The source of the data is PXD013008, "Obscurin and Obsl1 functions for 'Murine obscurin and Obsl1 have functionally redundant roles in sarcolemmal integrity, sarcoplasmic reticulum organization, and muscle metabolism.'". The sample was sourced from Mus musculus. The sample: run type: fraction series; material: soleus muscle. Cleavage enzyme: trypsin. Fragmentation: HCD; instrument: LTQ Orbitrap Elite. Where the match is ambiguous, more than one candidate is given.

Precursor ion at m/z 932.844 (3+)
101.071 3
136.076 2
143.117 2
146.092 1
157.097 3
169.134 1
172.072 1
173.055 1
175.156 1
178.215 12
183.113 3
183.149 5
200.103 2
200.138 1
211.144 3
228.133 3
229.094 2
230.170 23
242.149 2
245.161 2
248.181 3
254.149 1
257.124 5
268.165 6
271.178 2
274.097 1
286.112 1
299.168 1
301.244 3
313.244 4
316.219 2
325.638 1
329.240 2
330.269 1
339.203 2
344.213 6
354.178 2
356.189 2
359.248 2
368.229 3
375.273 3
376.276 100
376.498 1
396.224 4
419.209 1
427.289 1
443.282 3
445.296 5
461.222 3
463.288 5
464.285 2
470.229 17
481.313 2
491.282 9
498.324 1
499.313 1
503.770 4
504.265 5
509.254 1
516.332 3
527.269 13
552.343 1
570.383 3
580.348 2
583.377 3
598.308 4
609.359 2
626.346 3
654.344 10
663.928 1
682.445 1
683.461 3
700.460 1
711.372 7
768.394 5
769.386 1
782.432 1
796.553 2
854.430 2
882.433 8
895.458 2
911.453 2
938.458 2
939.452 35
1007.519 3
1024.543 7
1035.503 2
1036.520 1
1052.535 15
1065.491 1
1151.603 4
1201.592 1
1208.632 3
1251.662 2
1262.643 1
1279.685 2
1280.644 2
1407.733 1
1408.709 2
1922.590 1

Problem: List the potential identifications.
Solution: [TMT6plex]-NFYGGNGIVGAQVPLGAGIALAC[Trioxidation]K[TMT6plex]
How sure: 90%
Close rivals: none

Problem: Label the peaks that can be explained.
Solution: 376.276 y1+, 939.452 b7+, 230.170 tag ion, 1052.535 b8+, 527.269 y2+, 654.344 b3+, 491.282 b2+, 882.433 b6+, 1024.543 a8+, 711.372 b4+, 344.213 b1+, 268.165 int PLG, 183.149 int PL-CO, 257.124 int GAQ, 768.394 b5+, 463.288 a2+, 598.308 y3+, 1151.603 b9+, 503.770 y8-NH3++, 396.224 int AQVP, 157.097 int VG, 228.133 int QV, 211.144 int PL, 101.071 imm. Q, 626.346 a3+, 1208.632 b10+, 136.076 imm. Y, 339.203 int PLGA, 242.149 int LGA, 359.248 y1-NH3+, 911.453 a7+, 200.103 int AQ, 1035.503 b8-NH3+, 229.094 int GGN, 316.219 a1+, 200.138 int QV-CO, 172.072 int GN, 782.432 y5+, 286.112 int GGNG, 1407.733 b12+, 1262.643 b11-NH3+

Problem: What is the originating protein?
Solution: Pyruvate dehydrogenase E1 component subunit alpha, somatic form, mitochondrial (Pdha1, P35486), residues 159 to 182.

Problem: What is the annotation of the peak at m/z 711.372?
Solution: The identity of the m/z 711.372 peak is b4+: the first 4 residues (NFYG), charge 1+.